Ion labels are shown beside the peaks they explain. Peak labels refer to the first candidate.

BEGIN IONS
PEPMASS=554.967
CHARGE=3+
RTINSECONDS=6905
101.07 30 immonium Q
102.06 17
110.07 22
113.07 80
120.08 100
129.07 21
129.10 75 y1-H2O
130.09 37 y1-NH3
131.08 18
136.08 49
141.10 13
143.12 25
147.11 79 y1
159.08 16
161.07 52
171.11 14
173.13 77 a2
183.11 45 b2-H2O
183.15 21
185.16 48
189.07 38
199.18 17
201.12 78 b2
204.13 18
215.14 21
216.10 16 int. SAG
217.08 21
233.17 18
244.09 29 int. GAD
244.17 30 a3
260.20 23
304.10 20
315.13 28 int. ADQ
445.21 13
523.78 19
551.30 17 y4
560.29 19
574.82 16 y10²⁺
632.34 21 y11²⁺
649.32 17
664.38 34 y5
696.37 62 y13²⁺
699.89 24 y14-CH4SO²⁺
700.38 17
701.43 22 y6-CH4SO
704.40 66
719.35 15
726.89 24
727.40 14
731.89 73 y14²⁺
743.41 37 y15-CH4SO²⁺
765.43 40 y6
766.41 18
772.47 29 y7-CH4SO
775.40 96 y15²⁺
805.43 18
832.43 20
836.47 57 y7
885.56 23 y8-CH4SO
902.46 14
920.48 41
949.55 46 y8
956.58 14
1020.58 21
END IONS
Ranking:
1. ISAGADQALATLTM[+15.9949]RK | 0.99
Modifications: oxidation on M14
Matched intensity: 52%
Protein match: Tensin-2 (TNS2, Q63HR2)
Protein positions: 251-266
Neutral mass: 1661.879 Da
Order taken from the database: G4-A5, Q7-A8, T13-R15

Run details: Origin (species): Homo sapiens. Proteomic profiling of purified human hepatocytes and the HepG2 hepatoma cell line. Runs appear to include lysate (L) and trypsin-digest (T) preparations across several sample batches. Experimental condition: method: Q Exactive, LC-MS/MS. Peptides were generated by digestion with trypsin. Peptides were fragmented with HCD.